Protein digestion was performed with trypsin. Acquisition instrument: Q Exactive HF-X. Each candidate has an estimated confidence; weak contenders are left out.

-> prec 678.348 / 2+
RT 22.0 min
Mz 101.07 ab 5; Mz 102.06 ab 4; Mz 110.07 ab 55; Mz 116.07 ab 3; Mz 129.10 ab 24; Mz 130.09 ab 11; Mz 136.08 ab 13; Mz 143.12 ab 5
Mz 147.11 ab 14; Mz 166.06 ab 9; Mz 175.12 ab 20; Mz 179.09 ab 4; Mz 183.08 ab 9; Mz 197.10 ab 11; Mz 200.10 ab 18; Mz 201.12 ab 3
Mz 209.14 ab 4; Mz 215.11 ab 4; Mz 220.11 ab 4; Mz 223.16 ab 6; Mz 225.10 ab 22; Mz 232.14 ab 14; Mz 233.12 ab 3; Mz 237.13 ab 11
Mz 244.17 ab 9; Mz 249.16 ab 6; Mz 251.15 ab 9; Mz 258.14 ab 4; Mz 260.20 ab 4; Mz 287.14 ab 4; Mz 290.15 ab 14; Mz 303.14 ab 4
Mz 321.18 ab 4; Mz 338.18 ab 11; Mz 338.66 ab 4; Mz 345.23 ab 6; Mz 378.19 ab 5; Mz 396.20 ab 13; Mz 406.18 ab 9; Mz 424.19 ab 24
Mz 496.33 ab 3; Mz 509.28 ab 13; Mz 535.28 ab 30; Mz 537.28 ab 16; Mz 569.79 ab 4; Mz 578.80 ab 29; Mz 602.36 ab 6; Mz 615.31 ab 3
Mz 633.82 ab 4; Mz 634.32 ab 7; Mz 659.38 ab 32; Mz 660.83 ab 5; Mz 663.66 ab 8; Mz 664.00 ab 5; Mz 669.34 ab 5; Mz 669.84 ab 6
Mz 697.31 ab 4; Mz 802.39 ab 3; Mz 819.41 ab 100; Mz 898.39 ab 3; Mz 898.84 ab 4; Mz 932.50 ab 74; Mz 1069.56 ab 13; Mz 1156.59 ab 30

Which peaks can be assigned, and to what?
y1 +R at 175.12; y2 +G at 232.14; y3 +I at 345.23; y6 +GSI at 602.36; y7 +G at 659.38; y8 +C(cam) at 819.41; y9 +L at 932.50; y10 +H at 1069.56; y10^2+ at 535.28; y11 +S at 1156.59; y11^2+ at 578.80; b2 +AQ at 200.10; b3 +S at 287.14; b4 +H at 424.19; b5 +L at 537.28; b6 +C(cam) at 697.31; b8^2+ +GG at 406.18; b9 +S at 898.39; y2-NH3 at 215.11; y8-NH3 at 802.39; y11-H2O^2+ at 569.79; y12-H2O^2+ at 633.82; y12-NH3^2+ at 634.32; b2-NH3 at 183.08; a4 at 396.20; a5 at 509.28; prec-H2O^2+ at 669.34; prec-NH3^2+ at 669.84; int. SH-CO at 197.10; int. SI at 201.12; int. HL-CO at 223.16; int. SH at 225.10; int. HL at 251.15; int. GSI at 258.14; int. SHL at 338.18; Imm-Q at 101.07; Imm-H at 110.07

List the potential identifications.
AQSHLC(cam)GGSIIGR, probability 99%

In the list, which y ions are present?
y1, y2, y3, y6, y7, y8, y9, y10 and y11.